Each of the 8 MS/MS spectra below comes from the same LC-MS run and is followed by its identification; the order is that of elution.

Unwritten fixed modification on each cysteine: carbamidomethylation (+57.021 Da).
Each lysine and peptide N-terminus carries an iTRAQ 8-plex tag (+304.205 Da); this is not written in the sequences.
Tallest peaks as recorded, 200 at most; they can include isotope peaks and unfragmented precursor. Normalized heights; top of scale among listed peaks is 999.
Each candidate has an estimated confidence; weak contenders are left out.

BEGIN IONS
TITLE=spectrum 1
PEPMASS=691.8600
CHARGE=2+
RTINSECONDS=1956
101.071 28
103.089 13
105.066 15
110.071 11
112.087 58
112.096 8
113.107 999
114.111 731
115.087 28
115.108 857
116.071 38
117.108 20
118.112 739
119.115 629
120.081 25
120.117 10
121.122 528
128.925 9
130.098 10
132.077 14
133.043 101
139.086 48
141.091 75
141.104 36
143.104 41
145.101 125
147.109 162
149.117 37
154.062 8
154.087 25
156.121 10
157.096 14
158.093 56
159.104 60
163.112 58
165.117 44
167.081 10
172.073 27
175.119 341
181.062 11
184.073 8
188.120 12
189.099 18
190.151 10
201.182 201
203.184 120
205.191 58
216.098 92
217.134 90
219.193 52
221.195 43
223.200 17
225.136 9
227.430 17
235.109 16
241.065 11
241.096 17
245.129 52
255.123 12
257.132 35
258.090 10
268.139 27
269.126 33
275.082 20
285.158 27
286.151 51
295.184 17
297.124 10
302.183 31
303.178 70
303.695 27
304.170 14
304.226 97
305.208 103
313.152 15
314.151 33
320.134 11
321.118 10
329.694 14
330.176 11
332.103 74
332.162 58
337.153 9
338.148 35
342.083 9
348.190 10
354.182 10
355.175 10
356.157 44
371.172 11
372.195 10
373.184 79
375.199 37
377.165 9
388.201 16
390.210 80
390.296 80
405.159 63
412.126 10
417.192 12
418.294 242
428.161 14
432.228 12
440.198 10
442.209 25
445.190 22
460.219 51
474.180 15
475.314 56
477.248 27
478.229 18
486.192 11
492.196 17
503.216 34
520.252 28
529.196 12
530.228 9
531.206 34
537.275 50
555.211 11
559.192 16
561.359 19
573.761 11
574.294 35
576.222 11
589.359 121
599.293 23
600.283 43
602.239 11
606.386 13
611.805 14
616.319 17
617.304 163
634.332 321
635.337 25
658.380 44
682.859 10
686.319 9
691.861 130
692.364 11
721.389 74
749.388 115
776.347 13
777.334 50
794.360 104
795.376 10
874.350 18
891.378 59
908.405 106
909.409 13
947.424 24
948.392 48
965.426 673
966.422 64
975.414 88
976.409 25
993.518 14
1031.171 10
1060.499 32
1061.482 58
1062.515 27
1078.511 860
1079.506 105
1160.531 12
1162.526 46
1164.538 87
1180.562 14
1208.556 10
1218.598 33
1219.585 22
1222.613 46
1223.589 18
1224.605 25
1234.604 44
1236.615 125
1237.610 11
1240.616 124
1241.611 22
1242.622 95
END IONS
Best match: IGNCPFSQR (prob. 0.99)
Formula: C52[13C]7H95N18[15N]O17S
Calculated mass: 1381.7079 Da
Matched intensity: 62%
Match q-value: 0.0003
Assigned peaks: 101.071 immonium Q, 112.087 immonium R-NH3, 113.107 reporter, 114.111 reporter, 115.108 reporter, 117.108 reporter, 118.112 reporter, 119.115 reporter, 120.117 reporter, 121.122 reporter, 133.043 immonium C(cam), 158.093 y1-NH3+, 175.119 y1+, 286.151 y2-NH3+, 303.178 y2+, 314.151 PFS-H2O internal, 332.103 GNC internal, 332.162 PFS internal, 372.195 y3-H2O+, 373.184 y3-NH3+, 390.210 y3+, 390.296 a1+, 405.159 CPF internal, 418.294 b1+, 460.219 PFSQ internal, 475.314 b2+, 520.252 y4-NH3+, 537.275 y4+, 561.359 a3+, 589.359 b3+, 616.319 y5-H2O+, 617.304 y5-NH3+, 634.332 y5+, 635.337 y5+ isotope, 682.859 parent-H2O++, 691.861 parent++, 692.364 parent++ isotope, 749.388 b4+, 776.347 y6-H2O+, 777.334 y6-NH3+, 794.360 y6+, 891.378 y7-NH3+, 908.405 y7+, 909.409 y7+ isotope, 947.424 y8-H2O+, 948.392 y8-NH3+, 965.426 y8+, 966.422 y8+ isotope, 993.518 b6+

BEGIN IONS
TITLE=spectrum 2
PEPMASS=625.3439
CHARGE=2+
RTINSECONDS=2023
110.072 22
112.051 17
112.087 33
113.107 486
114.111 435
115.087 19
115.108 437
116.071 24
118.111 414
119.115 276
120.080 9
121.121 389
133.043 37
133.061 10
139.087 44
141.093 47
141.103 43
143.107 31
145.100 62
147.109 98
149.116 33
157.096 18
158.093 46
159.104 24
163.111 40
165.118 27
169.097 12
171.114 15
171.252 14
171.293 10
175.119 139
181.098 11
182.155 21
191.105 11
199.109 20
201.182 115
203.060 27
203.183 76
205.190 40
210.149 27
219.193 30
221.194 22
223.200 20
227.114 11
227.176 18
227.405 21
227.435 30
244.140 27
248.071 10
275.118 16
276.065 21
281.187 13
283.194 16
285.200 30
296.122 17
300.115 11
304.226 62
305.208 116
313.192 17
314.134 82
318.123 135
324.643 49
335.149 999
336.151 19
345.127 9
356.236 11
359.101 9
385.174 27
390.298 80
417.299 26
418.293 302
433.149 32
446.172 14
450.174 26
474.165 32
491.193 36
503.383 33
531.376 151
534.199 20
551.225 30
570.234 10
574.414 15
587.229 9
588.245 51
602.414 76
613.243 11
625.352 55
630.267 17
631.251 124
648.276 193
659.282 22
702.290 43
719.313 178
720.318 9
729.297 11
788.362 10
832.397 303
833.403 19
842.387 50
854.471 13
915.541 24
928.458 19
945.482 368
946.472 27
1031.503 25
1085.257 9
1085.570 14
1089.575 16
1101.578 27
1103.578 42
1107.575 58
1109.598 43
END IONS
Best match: ILAPTDCR (prob. 0.99)
Formula: C46[13C]7H92N15[15N]O16S
Calculated mass: 1248.6803 Da
Matched intensity: 72%
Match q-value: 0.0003
Assigned peaks: 112.087 immonium R-NH3, 113.107 reporter, 114.111 reporter, 115.108 reporter, 118.111 reporter, 119.115 reporter, 121.121 reporter, 133.043 immonium C(cam), 141.103 AP-CO internal, 158.093 y1-NH3+, 169.097 AP internal, 171.114 PT-CO internal, 175.119 y1+, 181.098 PT-H2O internal, 199.109 PT internal, 248.071 DC-CO internal, 276.065 DC internal, 296.122 PTD-H2O internal, 314.134 PTD internal, 318.123 y2-NH3+, 324.643 y5++, 335.149 y2+, 336.151 y2+ isotope, 385.174 APTD internal, 390.298 a1+, 418.293 b1+, 433.149 y3-NH3+, 450.174 y3+, 474.165 PTDC internal, 503.383 a2+, 531.376 b2+, 534.199 y4-NH3+, 551.225 y4+, 574.414 a3+, 602.414 b3+, 630.267 y5-H2O+, 631.251 y5-NH3+, 648.276 y5+, 702.290 y6-NH3+, 719.313 y6+, 720.318 y6+ isotope, 832.397 y7+, 833.403 y7+ isotope, 915.541 b6+

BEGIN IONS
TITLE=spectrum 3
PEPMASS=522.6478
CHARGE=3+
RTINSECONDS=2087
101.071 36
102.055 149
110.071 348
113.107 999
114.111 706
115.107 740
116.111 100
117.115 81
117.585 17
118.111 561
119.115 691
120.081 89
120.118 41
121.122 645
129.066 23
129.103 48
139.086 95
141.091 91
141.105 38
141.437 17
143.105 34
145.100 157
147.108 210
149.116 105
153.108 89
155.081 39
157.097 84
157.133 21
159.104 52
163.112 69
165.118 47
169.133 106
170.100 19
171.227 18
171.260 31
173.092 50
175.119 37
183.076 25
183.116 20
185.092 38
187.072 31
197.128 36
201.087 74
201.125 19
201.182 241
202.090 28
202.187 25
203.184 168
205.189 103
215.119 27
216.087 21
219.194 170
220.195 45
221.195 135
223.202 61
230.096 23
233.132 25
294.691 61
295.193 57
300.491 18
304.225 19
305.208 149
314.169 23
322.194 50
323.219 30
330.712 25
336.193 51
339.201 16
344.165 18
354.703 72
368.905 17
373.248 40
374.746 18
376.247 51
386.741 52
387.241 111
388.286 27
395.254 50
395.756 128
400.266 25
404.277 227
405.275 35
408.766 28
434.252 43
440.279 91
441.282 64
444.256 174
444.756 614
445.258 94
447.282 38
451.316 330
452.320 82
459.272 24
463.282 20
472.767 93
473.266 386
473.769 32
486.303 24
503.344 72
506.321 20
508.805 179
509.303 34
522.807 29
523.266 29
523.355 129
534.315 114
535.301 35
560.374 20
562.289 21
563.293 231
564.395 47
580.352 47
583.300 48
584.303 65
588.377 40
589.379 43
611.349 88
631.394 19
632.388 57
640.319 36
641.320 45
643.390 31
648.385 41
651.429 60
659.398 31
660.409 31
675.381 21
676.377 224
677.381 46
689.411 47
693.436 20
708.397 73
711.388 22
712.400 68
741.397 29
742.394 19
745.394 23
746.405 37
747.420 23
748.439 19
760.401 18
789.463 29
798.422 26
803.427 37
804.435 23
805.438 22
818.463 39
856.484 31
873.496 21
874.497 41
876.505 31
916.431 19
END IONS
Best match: VVEGEPSLK (prob. 0.90)
Formula: C56[13C]14H120N16[15N]2O21
Calculated mass: 1564.9286 Da
Matched intensity: 41%
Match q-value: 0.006
Assigned peaks: 102.055 immonium E, 113.107 reporter, 114.111 reporter, 115.107 reporter, 116.111 reporter, 117.115 reporter, 118.111 reporter, 119.115 reporter, 120.118 reporter, 121.122 reporter, 305.208 tag ion, 374.746 y4++, 404.277 b1+, 451.316 y1+, 452.320 y1+ isotope, 459.272 y6-NH3++, 503.344 b2+, 564.395 y2+, 632.388 b3+, 651.429 y3+, 689.411 b4+, 818.463 b5+

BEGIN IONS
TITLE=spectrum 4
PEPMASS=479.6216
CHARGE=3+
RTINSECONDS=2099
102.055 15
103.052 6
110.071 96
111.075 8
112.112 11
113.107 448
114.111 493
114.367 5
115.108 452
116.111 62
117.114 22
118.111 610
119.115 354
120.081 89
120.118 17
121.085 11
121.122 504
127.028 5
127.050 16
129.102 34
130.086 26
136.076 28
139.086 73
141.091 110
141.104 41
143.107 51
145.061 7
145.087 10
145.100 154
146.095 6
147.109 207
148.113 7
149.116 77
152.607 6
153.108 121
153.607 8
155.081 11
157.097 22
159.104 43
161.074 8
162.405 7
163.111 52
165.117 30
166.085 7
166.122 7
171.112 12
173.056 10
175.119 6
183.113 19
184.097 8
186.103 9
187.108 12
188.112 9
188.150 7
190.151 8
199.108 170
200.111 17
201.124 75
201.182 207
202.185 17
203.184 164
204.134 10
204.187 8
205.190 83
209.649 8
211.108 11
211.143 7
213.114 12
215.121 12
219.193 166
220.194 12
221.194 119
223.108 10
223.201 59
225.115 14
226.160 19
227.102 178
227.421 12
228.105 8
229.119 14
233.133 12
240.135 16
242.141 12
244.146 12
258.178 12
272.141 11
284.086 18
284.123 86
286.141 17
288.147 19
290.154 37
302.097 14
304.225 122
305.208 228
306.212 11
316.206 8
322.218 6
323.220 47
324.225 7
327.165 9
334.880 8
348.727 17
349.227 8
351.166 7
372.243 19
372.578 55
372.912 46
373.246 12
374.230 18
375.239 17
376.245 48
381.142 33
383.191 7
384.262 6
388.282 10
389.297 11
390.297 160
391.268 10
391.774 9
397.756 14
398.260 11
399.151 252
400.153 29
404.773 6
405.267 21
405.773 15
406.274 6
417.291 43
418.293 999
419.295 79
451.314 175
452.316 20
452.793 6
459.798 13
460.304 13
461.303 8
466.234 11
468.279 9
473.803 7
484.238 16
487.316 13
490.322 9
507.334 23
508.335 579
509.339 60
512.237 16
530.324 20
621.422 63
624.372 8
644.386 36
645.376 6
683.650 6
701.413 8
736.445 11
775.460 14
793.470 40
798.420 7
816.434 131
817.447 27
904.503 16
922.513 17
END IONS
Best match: LPEGDLGK (prob. 0.99)
Formula: C50[13C]14H109N15[15N]2O19
Calculated mass: 1435.8496 Da
Matched intensity: 61%
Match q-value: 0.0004
Assigned peaks: 102.055 immonium E, 113.107 reporter, 114.111 reporter, 115.108 reporter, 116.111 reporter, 117.114 reporter, 118.111 reporter, 119.115 reporter, 120.118 reporter, 121.122 reporter, 226.160 y1++, 284.086 EGD-H2O internal, 284.123 PEG internal, 302.097 EGD internal, 305.208 tag ion, 306.212 tag ion isotope, 390.297 a1+, 399.151 PEGD internal, 400.153 PEGD internal isotope, 418.293 b1+, 419.295 b1+ isotope, 451.314 y1+, 452.316 y1+ isotope, 490.322 y2-H2O+, 508.335 y2+, 509.339 y2+ isotope, 621.422 y3+, 644.386 b3+, 701.413 b4+, 736.445 y4+, 775.460 y5-H2O+, 793.470 y5+, 798.420 b5-H2O+, 816.434 b5+, 904.503 y6-H2O+, 922.513 y6+

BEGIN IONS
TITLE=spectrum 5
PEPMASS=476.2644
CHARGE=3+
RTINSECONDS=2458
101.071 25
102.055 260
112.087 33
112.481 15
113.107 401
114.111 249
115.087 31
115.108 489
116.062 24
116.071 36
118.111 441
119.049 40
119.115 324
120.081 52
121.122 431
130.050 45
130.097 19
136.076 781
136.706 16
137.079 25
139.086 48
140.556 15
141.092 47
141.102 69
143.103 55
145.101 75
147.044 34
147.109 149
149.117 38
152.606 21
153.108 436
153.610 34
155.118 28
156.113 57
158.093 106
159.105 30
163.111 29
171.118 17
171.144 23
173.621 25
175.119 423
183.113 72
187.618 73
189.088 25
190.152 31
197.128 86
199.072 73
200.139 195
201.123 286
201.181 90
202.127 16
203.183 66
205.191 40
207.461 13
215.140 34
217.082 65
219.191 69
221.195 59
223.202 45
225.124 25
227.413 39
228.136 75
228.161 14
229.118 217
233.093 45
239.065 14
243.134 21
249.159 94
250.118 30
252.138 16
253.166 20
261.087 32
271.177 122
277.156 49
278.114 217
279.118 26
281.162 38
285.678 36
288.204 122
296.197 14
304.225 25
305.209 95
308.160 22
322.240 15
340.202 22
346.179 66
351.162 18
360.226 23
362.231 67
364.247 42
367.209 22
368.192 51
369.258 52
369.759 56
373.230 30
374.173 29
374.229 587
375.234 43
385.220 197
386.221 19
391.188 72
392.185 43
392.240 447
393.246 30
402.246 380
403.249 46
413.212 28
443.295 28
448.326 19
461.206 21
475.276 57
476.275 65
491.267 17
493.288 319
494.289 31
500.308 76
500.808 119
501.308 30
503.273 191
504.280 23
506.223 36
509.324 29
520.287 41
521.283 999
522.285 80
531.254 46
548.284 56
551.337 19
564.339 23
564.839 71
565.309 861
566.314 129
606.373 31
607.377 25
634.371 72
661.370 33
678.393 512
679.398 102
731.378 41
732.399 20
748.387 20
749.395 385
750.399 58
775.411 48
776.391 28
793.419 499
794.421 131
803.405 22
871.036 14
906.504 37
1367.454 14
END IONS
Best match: SEIDLYNIR (prob. 0.99)
Formula: C56[13C]7H103N16[15N]O20
Calculated mass: 1425.7770 Da
Matched intensity: 71%
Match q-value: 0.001
Assigned peaks: 102.055 immonium E, 112.087 immonium R-NH3, 113.107 reporter, 114.111 reporter, 115.108 reporter, 118.111 reporter, 119.115 reporter, 121.122 reporter, 136.076 immonium Y, 137.079 immonium Y isotope, 158.093 y1-NH3+, 175.119 y1+, 200.139 NI-CO internal, 201.123 ID-CO internal, 202.127 ID-CO internal isotope, 215.140 EI-CO internal, 225.124 EI-H2O internal, 228.136 NI internal, 229.118 ID internal, 243.134 EI internal, 249.159 LY-CO internal, 250.118 YN-CO internal, 271.177 y2-NH3+, 277.156 LY internal, 278.114 YN internal, 279.118 YN internal isotope, 288.204 y2+, 364.247 a1+, 385.220 y3-NH3+, 386.221 y3-NH3+ isotope, 392.185 DLY internal, 392.240 b1+, 393.246 b1+ isotope, 402.246 y3+, 403.249 y3+ isotope, 493.288 a2+, 494.289 a2+ isotope, 503.273 b2-H2O+, 504.280 LYNI internal, 506.223 DLYN internal, 521.283 b2+, 522.285 b2+ isotope, 548.284 y4-NH3+, 565.309 y4+, 566.314 y4+ isotope, 606.373 a3+, 607.377 a3+ isotope, 634.371 b3+, 661.370 y5-NH3+, 678.393 y5+, 679.398 y5+ isotope, 749.395 b4+, 750.399 b4+ isotope, 775.411 y6-H2O+, 776.391 y6-NH3+, 793.419 y6+, 794.421 y6+ isotope, 906.504 y7+

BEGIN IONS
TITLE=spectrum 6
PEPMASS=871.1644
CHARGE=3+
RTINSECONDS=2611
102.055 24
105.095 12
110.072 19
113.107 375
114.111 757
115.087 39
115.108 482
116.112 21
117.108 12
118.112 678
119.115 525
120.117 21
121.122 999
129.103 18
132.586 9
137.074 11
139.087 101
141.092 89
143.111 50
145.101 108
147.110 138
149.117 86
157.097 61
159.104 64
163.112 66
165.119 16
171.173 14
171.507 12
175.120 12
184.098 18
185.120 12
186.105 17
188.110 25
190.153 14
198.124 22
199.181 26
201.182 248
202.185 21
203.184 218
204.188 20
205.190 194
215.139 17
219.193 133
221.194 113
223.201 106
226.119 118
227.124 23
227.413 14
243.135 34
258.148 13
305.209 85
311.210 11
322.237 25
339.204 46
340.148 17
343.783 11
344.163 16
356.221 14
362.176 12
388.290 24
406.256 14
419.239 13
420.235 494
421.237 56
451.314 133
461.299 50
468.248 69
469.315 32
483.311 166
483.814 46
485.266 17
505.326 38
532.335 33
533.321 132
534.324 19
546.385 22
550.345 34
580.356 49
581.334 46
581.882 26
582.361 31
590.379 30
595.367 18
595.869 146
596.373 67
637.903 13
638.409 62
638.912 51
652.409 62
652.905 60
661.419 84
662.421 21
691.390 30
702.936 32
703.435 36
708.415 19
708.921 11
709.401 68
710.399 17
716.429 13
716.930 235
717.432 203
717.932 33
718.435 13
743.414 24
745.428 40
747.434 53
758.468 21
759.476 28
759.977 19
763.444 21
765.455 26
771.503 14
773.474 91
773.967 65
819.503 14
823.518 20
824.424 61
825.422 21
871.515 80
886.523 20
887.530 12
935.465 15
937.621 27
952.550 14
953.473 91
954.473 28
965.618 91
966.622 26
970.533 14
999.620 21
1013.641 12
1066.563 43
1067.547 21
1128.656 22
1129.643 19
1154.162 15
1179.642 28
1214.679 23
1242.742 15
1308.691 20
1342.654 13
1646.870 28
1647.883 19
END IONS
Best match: DIKPQLELIEDEEK (prob. 0.99)
Formula: C95[13C]21H195N26[15N]3O37
Calculated mass: 2610.4884 Da
Matched intensity: 64%
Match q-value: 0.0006
Assigned peaks: 102.055 immonium E, 113.107 reporter, 114.111 reporter, 115.108 reporter, 116.112 reporter, 117.108 reporter, 118.112 reporter, 119.115 reporter, 120.117 reporter, 121.122 reporter, 305.209 tag ion, 339.204 PQL internal, 420.235 b1+, 421.237 b1+ isotope, 451.314 y1+, 483.311 b3++, 483.814 b3++ isotope, 505.326 a2+, 533.321 b2+, 534.324 b2+ isotope, 580.356 y2+, 595.869 b5++, 596.373 b5++ isotope, 652.409 b6++, 652.905 b6++ isotope, 691.390 y3-H2O+, 708.415 b7-NH3++, 708.921 b7-NH3++ isotope, 709.401 y3+, 710.399 y3+ isotope, 716.930 b7++, 717.432 b7++ isotope, 717.932 b7++ 2nd isotope, 718.435 b7++ 3rd isotope, 771.503 IKPQ internal, 773.474 b8++, 824.424 y4+, 825.422 y4+ isotope, 935.465 y5-H2O+, 937.621 a3+, 953.473 y5+, 954.473 y5+ isotope, 965.618 b3+, 966.622 b3+ isotope, 1066.563 y6+, 1179.642 y7+, 1308.691 y8+, 1646.870 y11+, 1647.883 y11+ isotope

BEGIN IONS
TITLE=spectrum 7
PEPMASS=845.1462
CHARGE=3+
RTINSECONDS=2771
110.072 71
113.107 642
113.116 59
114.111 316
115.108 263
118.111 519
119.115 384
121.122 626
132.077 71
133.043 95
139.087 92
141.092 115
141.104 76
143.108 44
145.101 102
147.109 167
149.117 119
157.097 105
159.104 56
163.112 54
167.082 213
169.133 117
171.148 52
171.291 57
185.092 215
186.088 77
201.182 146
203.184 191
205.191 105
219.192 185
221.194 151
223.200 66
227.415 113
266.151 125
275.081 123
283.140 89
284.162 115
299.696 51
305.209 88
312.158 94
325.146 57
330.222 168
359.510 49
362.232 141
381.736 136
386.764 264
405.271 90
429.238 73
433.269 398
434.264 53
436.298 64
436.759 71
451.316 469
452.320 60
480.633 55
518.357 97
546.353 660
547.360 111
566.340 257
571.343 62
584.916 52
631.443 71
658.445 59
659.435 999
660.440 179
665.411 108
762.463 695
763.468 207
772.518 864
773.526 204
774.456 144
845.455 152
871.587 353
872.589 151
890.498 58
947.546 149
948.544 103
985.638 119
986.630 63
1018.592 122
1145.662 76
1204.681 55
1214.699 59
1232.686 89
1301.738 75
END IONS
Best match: GAILLVNCSPSVAGQPVDK (prob. 0.99)
Formula: C97[13C]14H189N29[15N]2O33S
Calculated mass: 2532.4195 Da
Matched intensity: 75%
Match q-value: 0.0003
Assigned peaks: 113.107 reporter, 113.116 reporter, 114.111 reporter, 115.108 reporter, 118.111 reporter, 119.115 reporter, 121.122 reporter, 133.043 immonium C(cam), 157.097 SP-CO internal, 167.082 SP-H2O internal, 185.092 SP internal, 186.088 GQ internal, 266.151 PSV-H2O internal, 275.081 NC internal, 283.140 GQP internal, 284.162 PSV internal, 305.209 tag ion, 362.232 b1+, 381.736 y4++, 405.271 a2+, 433.269 b2+, 436.759 y5-H2O++, 451.316 y1+, 452.320 y1+ isotope, 518.357 a3+, 546.353 b3+, 547.360 b3+ isotope, 566.340 y2+, 631.443 a4+, 659.435 b4+, 660.440 b4+ isotope, 665.411 y3+, 762.463 y4+, 763.468 y4+ isotope, 772.518 b5+, 773.526 b5+ isotope, 871.587 b6+, 872.589 b6+ isotope, 947.546 y6+, 948.544 y6+ isotope, 985.638 b7+, 1018.592 y7+, 1145.662 b8+, 1204.681 y9+, 1214.699 b9-H2O+, 1232.686 b9+, 1301.738 y10+

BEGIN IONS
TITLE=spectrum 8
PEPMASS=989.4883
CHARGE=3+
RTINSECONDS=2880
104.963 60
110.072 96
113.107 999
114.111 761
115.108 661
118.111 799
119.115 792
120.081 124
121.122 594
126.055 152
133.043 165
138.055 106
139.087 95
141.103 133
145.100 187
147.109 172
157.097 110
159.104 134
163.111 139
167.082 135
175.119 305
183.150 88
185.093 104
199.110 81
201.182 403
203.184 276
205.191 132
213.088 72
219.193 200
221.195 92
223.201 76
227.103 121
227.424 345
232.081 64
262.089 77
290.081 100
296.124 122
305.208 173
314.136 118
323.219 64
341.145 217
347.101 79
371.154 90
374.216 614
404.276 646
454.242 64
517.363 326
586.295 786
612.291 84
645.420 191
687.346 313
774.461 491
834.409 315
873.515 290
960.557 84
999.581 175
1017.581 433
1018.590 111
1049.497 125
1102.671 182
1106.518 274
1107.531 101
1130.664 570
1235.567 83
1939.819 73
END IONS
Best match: VIQEVSGLPSEGACEGSQFTPDAQR (prob. 0.99)
Formula: C118[13C]7H200N35[15N]O45S
Calculated mass: 2965.4394 Da
Matched intensity: 75%
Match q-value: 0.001
Assigned peaks: 113.107 reporter, 114.111 reporter, 115.108 reporter, 118.111 reporter, 119.115 reporter, 121.122 reporter, 133.043 immonium C(cam), 157.097 PS-CO internal, 167.082 PS-H2O internal, 175.119 y1+, 185.093 PS internal, 213.088 PD internal, 290.081 CE internal, 296.124 PSE-H2O internal, 314.136 PSE internal, 347.101 CEG internal, 371.154 PSEG internal, 374.216 y3+, 404.276 b1+, 517.363 b2+, 586.295 y5+, 645.420 b3+, 687.346 y6+, 774.461 b4+, 834.409 y7+, 873.515 b5+, 960.557 b6+, 999.581 b7-H2O+, 1017.581 b7+, 1018.590 b7+ isotope, 1049.497 y9+, 1102.671 a8+, 1106.518 y10+, 1107.531 y10+ isotope, 1130.664 b8+, 1235.567 y11+

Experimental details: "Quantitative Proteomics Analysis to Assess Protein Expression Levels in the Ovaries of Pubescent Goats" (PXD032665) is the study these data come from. The sample was prepared from Capra hircus. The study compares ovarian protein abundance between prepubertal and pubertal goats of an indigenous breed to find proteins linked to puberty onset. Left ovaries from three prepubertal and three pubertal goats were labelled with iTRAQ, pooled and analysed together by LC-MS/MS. Sample details: strain: Anhui white goat; material: ovary; itraq mix: prepubertal and pubertal ovaries. For digestion, trypsin was used. Spectra from Q Exactive HF.